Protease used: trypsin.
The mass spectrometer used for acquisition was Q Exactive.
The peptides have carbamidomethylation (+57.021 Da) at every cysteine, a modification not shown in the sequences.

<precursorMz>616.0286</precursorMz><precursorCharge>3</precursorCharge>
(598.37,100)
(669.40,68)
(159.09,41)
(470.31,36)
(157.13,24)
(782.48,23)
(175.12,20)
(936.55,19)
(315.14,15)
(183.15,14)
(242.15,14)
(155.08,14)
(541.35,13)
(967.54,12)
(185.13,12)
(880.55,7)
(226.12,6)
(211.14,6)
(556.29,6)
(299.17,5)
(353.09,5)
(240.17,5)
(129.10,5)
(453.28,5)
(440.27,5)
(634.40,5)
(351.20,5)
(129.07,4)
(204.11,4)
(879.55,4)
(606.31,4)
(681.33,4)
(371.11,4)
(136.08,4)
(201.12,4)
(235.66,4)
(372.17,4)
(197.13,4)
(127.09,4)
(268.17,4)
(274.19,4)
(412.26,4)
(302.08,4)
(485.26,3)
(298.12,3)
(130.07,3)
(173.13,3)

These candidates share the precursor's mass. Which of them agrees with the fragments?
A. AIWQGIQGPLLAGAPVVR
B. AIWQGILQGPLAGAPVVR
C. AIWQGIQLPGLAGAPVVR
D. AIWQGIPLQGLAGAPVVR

Select B (AIWQGILQGPLAGAPVVR). A count of matched b and y ions gives 10 for A, 14 for B, 11 for C and 10 for D.

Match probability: 0.99
Explained peaks: 127.09 internal GP-CO; 129.07 internal AG; 155.08 internal GP; 157.13 a(2); 159.09 imm(W); 175.12 y(1); 183.15 internal PL-CO; 185.13 b(2); 197.13 internal PV; 211.14 internal PL; 226.12 internal GAP; 235.66 y(4)²⁺; 242.15 internal LQ; 268.17 internal GPL; 274.19 y(2); 299.17 internal QGI; 315.14 internal WQ; 372.17 internal WQG; 412.26 internal QGIL; 440.27 y(9)²⁺; 453.28 y(4)-NH3; 470.31 y(4); 541.35 y(5); 556.29 b(5); 598.37 y(6); 669.40 y(7); 782.48 y(8); 879.55 y(9); 936.55 y(10); 967.54 b(9)